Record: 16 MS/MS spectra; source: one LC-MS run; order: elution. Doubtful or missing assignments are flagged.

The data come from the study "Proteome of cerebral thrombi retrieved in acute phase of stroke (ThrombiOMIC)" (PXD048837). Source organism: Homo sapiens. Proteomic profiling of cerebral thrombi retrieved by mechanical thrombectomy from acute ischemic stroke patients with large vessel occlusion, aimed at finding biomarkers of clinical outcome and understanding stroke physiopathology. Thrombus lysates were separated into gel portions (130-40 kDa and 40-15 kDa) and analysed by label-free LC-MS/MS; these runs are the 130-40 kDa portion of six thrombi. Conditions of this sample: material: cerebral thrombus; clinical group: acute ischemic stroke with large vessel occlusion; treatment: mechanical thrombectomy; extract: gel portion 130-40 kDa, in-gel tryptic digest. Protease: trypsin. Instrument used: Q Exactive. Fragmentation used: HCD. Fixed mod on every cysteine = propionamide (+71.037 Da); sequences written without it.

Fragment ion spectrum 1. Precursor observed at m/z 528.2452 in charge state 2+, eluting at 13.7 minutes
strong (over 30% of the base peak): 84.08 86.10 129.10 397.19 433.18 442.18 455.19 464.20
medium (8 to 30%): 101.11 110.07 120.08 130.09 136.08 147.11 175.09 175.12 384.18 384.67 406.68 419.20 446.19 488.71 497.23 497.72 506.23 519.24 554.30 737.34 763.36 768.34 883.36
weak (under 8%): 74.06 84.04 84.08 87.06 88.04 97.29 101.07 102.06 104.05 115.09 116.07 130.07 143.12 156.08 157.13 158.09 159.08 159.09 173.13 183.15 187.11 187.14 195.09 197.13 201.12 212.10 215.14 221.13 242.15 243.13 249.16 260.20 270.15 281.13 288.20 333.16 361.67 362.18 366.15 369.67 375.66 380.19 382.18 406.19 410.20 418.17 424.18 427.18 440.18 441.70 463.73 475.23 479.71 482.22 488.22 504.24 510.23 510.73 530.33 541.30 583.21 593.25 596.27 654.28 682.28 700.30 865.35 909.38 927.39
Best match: no confident match

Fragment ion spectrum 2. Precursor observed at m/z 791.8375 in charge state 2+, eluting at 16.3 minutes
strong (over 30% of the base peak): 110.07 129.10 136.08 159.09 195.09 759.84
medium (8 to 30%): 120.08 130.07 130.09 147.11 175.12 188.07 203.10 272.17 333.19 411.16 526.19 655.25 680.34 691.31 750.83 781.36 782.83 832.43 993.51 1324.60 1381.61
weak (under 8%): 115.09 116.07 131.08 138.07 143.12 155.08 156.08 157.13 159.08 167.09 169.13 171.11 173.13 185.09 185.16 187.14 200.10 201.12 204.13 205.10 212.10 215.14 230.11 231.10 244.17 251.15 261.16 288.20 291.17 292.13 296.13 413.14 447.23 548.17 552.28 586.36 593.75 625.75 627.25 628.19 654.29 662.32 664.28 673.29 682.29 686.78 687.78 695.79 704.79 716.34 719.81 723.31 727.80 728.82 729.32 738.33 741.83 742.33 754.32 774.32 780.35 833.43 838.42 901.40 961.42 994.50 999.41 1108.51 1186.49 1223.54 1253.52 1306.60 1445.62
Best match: unidentified

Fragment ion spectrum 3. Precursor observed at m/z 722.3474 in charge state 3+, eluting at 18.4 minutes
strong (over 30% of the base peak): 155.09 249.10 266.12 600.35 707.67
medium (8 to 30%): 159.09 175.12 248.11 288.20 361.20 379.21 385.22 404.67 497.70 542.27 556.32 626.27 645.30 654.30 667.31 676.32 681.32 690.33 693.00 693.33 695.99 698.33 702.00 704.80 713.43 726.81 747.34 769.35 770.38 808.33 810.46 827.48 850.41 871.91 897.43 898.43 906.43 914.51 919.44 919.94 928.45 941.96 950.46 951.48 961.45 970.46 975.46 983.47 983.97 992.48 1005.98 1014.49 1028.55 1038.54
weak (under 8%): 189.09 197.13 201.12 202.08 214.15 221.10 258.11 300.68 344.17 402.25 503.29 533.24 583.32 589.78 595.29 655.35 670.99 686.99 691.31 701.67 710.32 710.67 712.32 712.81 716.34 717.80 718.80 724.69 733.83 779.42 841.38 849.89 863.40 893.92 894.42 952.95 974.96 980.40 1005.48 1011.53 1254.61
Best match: HQLYIDETVNSNIPTNLR, carrying a calcium ion in place of two protons (+37.947 Da) at an undetermined site, 0.90
Identified fragments: 175.12 y1 +R | 288.20 y2 +L | 402.25 y3 +N | 503.29 y4 +T | 600.35 y5 +P | 300.68 y5^2 | 713.43 y6 +I | 827.48 y7 +N | 914.51 y8 +S | 1028.55 y9 +N | 698.33 y12^2 +E[+37.9469]TV | 893.92 y15^2 +YID | 950.46 y16^2 +L | 1014.49 y17^2 +Q | 266.12 b2 +HQ | 379.21 b3 +L | 542.27 b4 +Y | 655.35 b5 +I | 770.38 b6 +D | 626.27 b10^2 | 726.81 b12^2 +SN | 385.22 y3-NH3 | 583.32 y5-NH3 | 1011.53 y9-NH3 | 747.34 y13-NH3^2 | 941.96 y16-NH3^2 | 1005.48 y17-H2O^2 | 1005.98 y17-NH3^2 | 248.11 b2-H2O | 249.10 b2-NH3 | 361.20 b3-H2O | 717.80 b12-H2O^2 | 716.34 prec-H2O^3 | 201.12 int TV | 202.08 int NS

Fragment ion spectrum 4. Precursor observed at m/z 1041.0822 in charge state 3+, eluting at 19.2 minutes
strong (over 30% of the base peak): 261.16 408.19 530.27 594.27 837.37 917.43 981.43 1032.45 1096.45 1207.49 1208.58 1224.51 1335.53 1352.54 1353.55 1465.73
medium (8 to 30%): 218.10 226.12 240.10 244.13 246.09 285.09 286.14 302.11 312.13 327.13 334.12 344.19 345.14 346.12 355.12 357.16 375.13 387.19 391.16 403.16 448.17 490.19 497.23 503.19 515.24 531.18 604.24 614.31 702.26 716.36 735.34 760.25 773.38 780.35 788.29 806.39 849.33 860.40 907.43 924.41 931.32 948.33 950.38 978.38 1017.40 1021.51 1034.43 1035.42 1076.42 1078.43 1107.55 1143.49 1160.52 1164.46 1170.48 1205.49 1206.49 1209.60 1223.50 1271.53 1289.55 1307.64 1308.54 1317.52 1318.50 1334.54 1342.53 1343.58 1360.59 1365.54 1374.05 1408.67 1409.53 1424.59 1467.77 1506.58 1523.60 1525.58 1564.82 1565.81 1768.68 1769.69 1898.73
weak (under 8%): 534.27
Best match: STWDNDNDKFEGNCAEQDGSGWWM[+15.9949]NK, 0.99
Molecular formula: C131H181N37O49S2; Precursor error: -0.1 ppm
Identified fragments: 261.16 y2 +NK | 408.19 y3 +M[+15.9949] | 594.27 y4 +W | 780.35 y5 +W | 837.37 y6 +G | 924.41 y7 +S | 981.43 y8 +G | 1096.45 y9 +D | 1224.51 y10 +Q | 1353.55 y11 +E | 1424.59 y12 +A | 1769.69 y15 +GNC | 1898.73 y16 +E | 1374.05 y23^2 | 490.19 b4 | 604.24 b5 +N | 948.33 b8 +DND | 1076.42 b9 +K | 1223.50 b10 +F | 1352.54 b11 +E | 1523.60 b13 +GN | 849.33 b14^2 +C | 1768.68 b15 +A | 244.13 y2-NH3 | 344.19 y3-CH4SO | 391.16 y3-NH3 | 530.27 y4-CH4SO | 860.40 y7-CH4SO | 917.43 y8-CH4SO | 1032.45 y9-CH4SO | 1078.43 y9-H2O | 1160.52 y10-CH4SO | 1207.49 y10-NH3 | 1289.55 y11-CH4SO | 1360.59 y12-CH4SO | 1365.54 y23-NH3^2 | 357.16 b3-H2O | 1205.49 b10-H2O | 1334.54 b11-H2O | 1506.58 b13-NH3 | 1035.42 prec-NH3^3 | 218.10 int CA-CO | 246.09 int CA | 302.11 int WD | 346.12 int GNC | 403.16 int TWD | 503.19 int CAEQ | 531.18 int WDND

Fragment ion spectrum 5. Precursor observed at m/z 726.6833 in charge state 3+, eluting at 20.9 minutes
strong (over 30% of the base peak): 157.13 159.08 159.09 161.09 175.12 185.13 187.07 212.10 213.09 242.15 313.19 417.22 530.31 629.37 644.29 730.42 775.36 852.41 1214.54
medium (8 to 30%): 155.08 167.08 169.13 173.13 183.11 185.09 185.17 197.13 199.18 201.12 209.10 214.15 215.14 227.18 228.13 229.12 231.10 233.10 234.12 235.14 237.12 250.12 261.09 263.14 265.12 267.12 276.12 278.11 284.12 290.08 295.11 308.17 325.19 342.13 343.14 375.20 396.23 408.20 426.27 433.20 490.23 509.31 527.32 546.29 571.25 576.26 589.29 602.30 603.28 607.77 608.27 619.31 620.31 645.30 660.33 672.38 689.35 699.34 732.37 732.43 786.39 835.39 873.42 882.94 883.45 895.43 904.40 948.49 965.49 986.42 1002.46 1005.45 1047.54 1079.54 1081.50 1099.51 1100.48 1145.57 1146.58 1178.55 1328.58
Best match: AIQLTYNPDESSKPNMIDAA, 0.90
Molecular formula: C93H148N24O34S; Precursor error: -1.4 ppm
Identified fragments: 161.09 y2 +AA | 276.12 y3 +D | 185.13 b2 +AI | 313.19 b3 +Q | 426.27 b4 +L | 527.32 b5 +T | 895.43 b16^2 | 509.31 b5-H2O | 672.38 b6-H2O | 157.13 a2

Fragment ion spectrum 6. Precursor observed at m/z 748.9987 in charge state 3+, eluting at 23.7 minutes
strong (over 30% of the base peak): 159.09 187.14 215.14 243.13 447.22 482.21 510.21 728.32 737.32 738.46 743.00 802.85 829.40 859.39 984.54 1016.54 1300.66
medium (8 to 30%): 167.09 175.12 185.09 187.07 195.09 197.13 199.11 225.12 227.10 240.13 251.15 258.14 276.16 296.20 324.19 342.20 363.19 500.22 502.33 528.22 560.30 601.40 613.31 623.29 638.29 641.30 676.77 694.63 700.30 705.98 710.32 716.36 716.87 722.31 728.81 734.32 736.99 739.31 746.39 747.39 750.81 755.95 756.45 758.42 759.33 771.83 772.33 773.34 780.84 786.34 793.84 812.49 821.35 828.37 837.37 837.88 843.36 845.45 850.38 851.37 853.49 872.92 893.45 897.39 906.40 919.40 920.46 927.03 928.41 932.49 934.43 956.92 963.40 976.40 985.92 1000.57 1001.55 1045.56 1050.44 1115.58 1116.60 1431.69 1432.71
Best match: EGFGHLSPTGTTEFWLGNEK and a calcium ion in place of two protons (+37.947 Da), position not fixed by the fragments, 0.90
Identified fragments: 276.16 y2 +EK | 447.22 y4 +GN | 560.30 y5 +L | 893.45 y7 +FW | 759.33 y13^2 | 802.85 y14^2 +S | 859.39 y15^2 +L | 705.98 y19^3 | 187.07 b2 +EG | 528.22 b5 +FGH | 641.30 b6 +L | 676.77 b13^2 | 843.36 b15^2 +FW | 928.41 b17^2 +LG | 258.14 y2-H2O | 793.84 y14-H2O^2 | 850.38 y15-H2O^2 | 510.21 b5-H2O | 623.29 b6-H2O | 710.32 b7-H2O | 919.40 b17-H2O^2 | 500.22 a5 | 613.31 a6 | 743.00 prec-H2O^3 | 159.09 imm. W

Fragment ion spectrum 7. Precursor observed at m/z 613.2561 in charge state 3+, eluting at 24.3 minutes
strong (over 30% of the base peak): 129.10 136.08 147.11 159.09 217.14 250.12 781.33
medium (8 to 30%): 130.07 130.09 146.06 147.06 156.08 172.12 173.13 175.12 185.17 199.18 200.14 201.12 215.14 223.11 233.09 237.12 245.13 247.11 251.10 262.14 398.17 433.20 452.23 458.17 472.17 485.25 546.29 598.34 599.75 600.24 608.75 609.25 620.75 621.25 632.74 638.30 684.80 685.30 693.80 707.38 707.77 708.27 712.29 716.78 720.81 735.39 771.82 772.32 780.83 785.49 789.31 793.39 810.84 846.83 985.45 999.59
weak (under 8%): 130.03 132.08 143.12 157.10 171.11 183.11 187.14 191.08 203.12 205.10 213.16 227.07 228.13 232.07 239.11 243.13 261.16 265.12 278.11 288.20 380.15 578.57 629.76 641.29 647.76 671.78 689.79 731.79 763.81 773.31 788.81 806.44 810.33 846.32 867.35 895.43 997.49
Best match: NYCGLPGEYWLGNDK plus a calcium ion in place of two protons (+37.947 Da), site not determined, 0.90
Identified fragments: 147.11 y1 +K | 262.14 y2 +D | 433.20 y4 +GN | 546.29 y5 +L | 895.43 y7 +YW | 608.75 y10^2 +PGE[+37.9469] | 693.80 y12^2 +GL | 780.83 y13^2 +C | 278.11 b2 +NY | 129.10 y1-H2O | 130.09 y1-NH3 | 599.75 y10-H2O^2 | 600.24 y10-NH3^2 | 684.80 y12-H2O^2 | 685.30 y12-NH3^2 | 771.82 y13-H2O^2 | 772.32 y13-NH3^2 | 250.12 a2 | 136.08 imm. Y | 159.09 imm. W | 609.25 y10^2 isotope | 781.33 y13^2 isotope

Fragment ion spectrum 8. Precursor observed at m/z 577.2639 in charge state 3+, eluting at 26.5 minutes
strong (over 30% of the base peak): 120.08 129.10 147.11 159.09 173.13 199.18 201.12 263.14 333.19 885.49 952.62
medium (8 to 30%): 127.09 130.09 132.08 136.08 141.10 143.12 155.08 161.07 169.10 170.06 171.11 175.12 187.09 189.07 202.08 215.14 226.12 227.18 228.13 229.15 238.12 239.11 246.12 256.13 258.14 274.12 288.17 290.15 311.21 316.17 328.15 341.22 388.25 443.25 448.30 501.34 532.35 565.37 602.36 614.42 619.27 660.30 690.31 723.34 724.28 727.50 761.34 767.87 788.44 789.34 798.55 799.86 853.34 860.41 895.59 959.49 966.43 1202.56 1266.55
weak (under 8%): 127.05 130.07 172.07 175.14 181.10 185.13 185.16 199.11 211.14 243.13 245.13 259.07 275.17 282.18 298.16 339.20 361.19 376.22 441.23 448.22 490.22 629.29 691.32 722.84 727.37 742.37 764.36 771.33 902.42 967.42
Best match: no reliable match

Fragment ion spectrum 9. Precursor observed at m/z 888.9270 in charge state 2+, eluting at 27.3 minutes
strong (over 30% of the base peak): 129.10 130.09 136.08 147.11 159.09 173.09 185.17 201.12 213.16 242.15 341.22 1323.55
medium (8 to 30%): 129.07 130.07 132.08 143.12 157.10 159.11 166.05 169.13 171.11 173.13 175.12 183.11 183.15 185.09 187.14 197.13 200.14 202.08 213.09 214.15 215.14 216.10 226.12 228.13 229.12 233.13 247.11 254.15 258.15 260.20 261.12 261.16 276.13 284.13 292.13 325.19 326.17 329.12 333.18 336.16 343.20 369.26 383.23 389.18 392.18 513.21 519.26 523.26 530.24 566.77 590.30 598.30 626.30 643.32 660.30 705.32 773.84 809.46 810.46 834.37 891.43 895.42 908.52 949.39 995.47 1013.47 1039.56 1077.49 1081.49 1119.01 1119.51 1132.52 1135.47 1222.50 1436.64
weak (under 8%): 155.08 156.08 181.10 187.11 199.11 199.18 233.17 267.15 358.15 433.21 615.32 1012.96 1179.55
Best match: VLQLTSWDEDAWAS[+27.9949]K, 0.85
Molecular formula: C80H117N19O27; Precursor error: +1.6 ppm
Identified fragments: 147.11 y1 +K | 333.18 y3 +AS[+27.9949] | 519.26 y4 +W | 590.30 y5 +A | 705.32 y6 +D | 834.37 y7 +E | 949.39 y8 +D | 1135.47 y9 +W | 1222.50 y10 +S | 1323.55 y11 +T | 1436.64 y12 +L | 213.16 b2 +VL | 341.22 b3 +Q | 129.10 y1-H2O | 130.09 y1-NH3 | 773.84 y13-H2O^2 | 810.46 b7-H2O | 185.17 a2 | 325.19 int QLT-H2O | 343.20 int QLT | 159.09 imm. W

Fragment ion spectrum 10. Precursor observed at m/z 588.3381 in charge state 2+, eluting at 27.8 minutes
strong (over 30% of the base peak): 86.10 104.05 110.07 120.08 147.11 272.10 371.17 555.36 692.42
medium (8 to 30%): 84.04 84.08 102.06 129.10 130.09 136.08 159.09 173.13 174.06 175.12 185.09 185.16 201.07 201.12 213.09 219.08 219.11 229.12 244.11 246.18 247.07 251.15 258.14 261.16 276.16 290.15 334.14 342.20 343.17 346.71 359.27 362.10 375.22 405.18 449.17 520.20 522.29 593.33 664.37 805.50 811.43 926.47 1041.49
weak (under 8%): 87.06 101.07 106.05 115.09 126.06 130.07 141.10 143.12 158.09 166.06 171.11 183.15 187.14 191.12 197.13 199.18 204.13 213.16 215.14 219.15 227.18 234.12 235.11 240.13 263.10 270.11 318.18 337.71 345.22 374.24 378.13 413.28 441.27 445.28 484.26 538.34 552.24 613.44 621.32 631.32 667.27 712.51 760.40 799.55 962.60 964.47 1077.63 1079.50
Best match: [+27.9949]-GWVIHPLGLR, 0.85
Molecular formula: C56H86N16O12; Precursor error: +0.5 ppm
Identified fragments: 175.12 y1 +R | 345.22 y3 +GL | 555.36 y5 +PL | 692.42 y6 +H | 346.71 y6^2 | 805.50 y7 +I | 272.10 b2 +[+27.9949]-GW | 371.17 b3 +V | 484.26 b4 +I | 621.32 b5 +H | 158.09 y1-NH3 | 538.34 y5-NH3 | 244.11 a2 | 343.17 a3 | 86.10 imm. L/I | 110.07 imm. H | 159.09 imm. W

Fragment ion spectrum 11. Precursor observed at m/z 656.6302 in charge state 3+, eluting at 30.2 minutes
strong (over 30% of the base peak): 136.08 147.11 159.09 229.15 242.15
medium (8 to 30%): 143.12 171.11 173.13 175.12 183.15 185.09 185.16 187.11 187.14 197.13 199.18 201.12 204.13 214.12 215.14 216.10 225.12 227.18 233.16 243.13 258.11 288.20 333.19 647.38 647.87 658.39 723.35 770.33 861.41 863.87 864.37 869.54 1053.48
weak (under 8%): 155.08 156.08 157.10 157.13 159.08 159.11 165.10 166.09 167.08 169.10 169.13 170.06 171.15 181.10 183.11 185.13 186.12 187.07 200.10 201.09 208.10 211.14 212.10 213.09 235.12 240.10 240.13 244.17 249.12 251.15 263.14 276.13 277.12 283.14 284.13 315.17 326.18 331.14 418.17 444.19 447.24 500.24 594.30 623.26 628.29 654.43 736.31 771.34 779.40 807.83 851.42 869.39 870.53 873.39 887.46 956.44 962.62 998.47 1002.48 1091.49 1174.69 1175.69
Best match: none found

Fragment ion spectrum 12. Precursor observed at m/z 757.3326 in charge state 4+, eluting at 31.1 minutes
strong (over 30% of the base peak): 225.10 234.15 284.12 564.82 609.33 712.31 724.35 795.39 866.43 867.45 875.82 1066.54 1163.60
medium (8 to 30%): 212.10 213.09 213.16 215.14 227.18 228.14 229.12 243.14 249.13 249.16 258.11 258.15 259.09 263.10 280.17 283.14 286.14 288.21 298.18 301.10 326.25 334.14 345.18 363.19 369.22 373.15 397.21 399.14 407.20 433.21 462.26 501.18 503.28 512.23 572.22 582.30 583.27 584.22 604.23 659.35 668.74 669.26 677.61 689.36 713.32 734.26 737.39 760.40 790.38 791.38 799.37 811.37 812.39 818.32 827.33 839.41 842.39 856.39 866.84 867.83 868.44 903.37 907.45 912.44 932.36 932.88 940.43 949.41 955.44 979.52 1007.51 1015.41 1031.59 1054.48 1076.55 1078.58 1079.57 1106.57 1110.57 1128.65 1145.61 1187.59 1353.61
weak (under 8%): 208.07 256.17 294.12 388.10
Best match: SHCIAEVENDEMPADLPSLAADFVESK with a calcium ion in place of two protons (+37.947 Da) (unlocalised), 0.90
Identified fragments: 234.15 y2 +SK | 363.19 y3 +E | 462.26 y4 +V | 609.33 y5 +F | 724.35 y6 +D | 795.39 y7 +A | 866.43 y8 +A | 979.52 y9 +L | 1066.54 y10 +S | 1163.60 y11 +P | 582.30 y11^2 | 225.10 b2 +SH | 399.14 b3 +C | 512.23 b4 +I | 583.27 b5 +A | 712.31 b6 +E | 811.37 b7 +V | 940.43 b8 +E | 1054.48 b9 +N | 604.23 b10^2 +D[+37.9469] | 668.74 b11^2 +E | 734.26 b12^2 +M | 818.32 b14^2 +PA | 875.82 b15^2 +D | 932.36 b16^2 +L | 345.18 y3-H2O | 1015.41 b18-H2O^2 | 229.12 int EV | 256.17 int LAA | 258.11 int AAD | 263.10 int DF | 280.17 int LPS-H2O | 284.12 int PAD | 298.18 int LPS | 334.14 int ADF | 369.22 int PSLA | 397.21 int PADL | 433.21 int ADFV

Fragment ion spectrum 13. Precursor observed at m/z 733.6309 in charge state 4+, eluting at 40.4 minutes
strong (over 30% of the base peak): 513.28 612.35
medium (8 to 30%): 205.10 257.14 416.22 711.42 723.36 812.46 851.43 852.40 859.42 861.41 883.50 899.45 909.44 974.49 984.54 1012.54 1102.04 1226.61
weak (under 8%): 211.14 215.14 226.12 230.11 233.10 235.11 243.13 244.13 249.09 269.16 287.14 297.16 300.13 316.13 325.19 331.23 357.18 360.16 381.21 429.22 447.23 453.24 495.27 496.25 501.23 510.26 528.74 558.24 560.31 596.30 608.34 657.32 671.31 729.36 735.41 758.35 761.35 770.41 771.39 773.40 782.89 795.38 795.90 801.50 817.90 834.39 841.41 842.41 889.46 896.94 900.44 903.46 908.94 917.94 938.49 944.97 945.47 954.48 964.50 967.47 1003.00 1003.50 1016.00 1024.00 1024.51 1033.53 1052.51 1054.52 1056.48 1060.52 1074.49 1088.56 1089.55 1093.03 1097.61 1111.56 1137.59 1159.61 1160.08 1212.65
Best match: VGSAADIPINISETDLSLLTATVVPPSGR, carrying a calcium ion in place of two protons (+37.947 Da) at an undetermined site, 0.40
Identified fragments: 416.22 y4 | 513.28 y5 +P | 257.14 y5^2 | 612.35 y6 +V | 711.42 y7 +V | 812.46 y8 +T | 883.50 y9 +A | 984.54 y10 +T | 1054.52 y20^2 | 1159.61 y22^2 +PI | 244.13 b3 +VGS | 501.23 b6 +AAD | 938.49 b10 | 495.27 y5-H2O | 496.25 y5-NH3 | 773.40 y15-H2O^2 | 226.12 b3-H2O | 297.16 b4-H2O | 596.30 b7-H2O | 230.11 int SAA | 287.14 int GSAA | 325.19 int PIN | 381.21 int VPPS

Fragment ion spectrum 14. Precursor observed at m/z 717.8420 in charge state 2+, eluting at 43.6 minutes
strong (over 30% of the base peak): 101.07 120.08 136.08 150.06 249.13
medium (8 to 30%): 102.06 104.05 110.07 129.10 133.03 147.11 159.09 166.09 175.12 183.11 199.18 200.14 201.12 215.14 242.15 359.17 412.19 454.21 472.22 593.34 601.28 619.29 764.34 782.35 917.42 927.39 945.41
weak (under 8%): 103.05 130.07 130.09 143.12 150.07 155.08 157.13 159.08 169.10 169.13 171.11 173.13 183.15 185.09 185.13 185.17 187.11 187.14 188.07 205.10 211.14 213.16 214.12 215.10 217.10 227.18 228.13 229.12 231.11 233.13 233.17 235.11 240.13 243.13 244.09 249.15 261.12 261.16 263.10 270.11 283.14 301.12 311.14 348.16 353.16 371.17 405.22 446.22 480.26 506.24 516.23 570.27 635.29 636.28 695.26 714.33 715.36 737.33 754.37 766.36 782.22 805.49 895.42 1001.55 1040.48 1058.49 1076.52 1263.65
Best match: YPSWTFYIQVM, 0.99
Molecular formula: C71H95N13O17S; Precursor error: +0.3 ppm
Identified fragments: 150.06 y1 +M | 249.13 y2 +V | 261.12 b2 +YP | 348.16 b3 +S | 635.29 b5 +WT | 782.35 b6 +F | 945.41 b7 +Y | 1058.49 b8 +I | 231.11 y2-H2O | 359.17 y3-H2O | 516.23 b4-H2O | 764.34 b6-H2O | 927.39 b7-H2O | 1040.48 b8-H2O | 233.13 a2 | 917.42 a7 | 185.09 int PS | 200.14 int QV-CO | 228.13 int QV | 242.15 int IQ | 283.14 int FY-CO | 311.14 int FY | 353.16 int PSW-H2O | 371.17 int PSW | 412.19 int TFY | 472.22 int PSWT | 619.29 int PSWTF | 101.07 imm. Q | 104.05 imm. M | 120.08 imm. F | 136.08 imm. Y | 159.09 imm. W

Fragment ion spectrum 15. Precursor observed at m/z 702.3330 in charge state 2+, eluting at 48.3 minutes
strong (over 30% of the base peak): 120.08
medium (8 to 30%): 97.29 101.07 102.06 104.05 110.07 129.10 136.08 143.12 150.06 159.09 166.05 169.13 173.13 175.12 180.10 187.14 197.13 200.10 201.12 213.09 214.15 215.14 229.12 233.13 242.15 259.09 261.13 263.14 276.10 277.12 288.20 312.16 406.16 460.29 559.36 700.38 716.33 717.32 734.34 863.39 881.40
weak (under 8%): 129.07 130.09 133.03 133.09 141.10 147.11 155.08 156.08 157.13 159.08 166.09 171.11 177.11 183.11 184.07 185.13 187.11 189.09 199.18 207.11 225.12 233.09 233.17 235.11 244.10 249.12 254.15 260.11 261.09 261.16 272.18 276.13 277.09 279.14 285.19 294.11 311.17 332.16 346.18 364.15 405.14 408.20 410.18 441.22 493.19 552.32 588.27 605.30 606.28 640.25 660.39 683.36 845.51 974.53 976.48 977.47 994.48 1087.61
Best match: QLSFEEFIM[+15.9949]LM, 0.90; or QLSFEEFIMLM[+15.9949], 0.10
Localization is not certain.
Molecular formula: C64H98N12O19S2; Precursor error: +0.1 ppm
Identified fragments, taking the likeliest candidate: 150.06 y1 +M | 263.14 y2 +L | 410.18 y3 +M[+15.9949] | 242.15 b2 +QL | 605.30 b5 +SFE | 734.34 b6 +E | 881.40 b7 +F | 994.48 b8 +I | 346.18 y3-CH4SO | 225.12 b2-NH3 | 311.17 b3-H2O | 312.16 b3-NH3 | 588.27 b5-NH3 | 716.33 b6-H2O | 717.32 b6-NH3 | 863.39 b7-H2O | 976.48 b8-H2O | 977.47 b8-NH3 | 101.07 a1 | 214.15 a2 | 364.15 int SFE | 406.16 int FEE | 408.20 int FIM[+15.9949] | 493.19 int SFEE | 102.06 imm. E | 104.05 imm. M | 120.08 imm. F

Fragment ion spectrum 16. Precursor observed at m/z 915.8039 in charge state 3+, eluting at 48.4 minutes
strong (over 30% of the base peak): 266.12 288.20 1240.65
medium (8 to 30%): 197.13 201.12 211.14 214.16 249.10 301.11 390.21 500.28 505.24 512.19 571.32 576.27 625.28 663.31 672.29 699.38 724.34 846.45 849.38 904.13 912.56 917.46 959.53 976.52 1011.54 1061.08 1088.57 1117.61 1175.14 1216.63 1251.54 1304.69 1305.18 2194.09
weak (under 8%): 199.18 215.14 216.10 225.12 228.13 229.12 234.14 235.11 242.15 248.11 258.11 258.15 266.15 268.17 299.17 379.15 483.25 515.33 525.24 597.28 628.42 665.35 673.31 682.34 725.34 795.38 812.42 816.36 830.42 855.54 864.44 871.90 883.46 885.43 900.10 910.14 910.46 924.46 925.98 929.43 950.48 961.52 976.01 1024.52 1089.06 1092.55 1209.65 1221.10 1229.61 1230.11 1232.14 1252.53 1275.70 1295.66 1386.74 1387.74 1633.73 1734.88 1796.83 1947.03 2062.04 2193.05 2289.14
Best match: not identified